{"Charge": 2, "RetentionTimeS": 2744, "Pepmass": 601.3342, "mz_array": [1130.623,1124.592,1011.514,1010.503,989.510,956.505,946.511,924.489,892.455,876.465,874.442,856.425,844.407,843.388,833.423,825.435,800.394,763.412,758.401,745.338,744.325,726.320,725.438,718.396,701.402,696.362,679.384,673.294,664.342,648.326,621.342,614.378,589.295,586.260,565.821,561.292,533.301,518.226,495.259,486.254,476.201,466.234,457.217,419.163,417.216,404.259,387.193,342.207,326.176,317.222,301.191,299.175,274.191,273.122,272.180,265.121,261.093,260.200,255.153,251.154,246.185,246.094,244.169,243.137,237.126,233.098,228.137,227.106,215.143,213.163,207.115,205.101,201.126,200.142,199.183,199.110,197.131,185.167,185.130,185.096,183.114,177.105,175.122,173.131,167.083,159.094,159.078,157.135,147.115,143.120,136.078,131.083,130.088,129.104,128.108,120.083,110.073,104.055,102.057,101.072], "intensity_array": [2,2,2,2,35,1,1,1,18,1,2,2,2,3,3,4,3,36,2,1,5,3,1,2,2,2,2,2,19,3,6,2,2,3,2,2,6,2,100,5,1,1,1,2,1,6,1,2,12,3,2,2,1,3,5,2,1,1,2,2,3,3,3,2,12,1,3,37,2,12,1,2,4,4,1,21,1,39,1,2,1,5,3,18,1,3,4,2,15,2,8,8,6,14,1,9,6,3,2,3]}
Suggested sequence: LVPEVMESAVK
Confidence in the match: 99%
Calculated monoisotopic mass: 1200.6424 Da | Intensity explained: 68% | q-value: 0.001 | Protein match: DNA polymerase I (polA, A0AAW9K2K1) | Protein positions: 857-867 | Organism: Carnobacterium maltaromaticum | Measured neutral mass: 1200.654 Da
Fragment assignments: 495.259 y9 2+, 185.167 a2, 227.106 PE internal, 763.412 y7, 989.510 y9, 199.110 PE-CO internal, 664.342 y6, 892.455 y8, 147.115 y1, 129.104 y1-H2O, 213.163 b2, 326.176 VPE internal, 131.083 SA-CO internal, 130.088 y1-NH3, 404.259 y4, 533.301 y5, 486.254 y9-H2O 2+, 159.078 SA internal, 586.260 PEVME internal, 246.185 y2, 104.055 imm M, 317.222 y3, 673.294 PEVMES internal, 419.163 MESA internal, 874.442 y8-H2O, 102.057 imm E, 233.098 ME-CO internal, 457.217 PEVM internal, 387.193 ESAV internal, 261.093 ME internal, 197.131 VP internal

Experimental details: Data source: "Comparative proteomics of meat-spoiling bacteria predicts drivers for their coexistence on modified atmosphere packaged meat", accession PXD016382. The sample: material: bacterial cells; medium: meat simulation medium; time: exponential growth phase. The peptides come from proteins digested with trypsin. MS/MS on Q Exactive HF-X, fragmentation by HCD.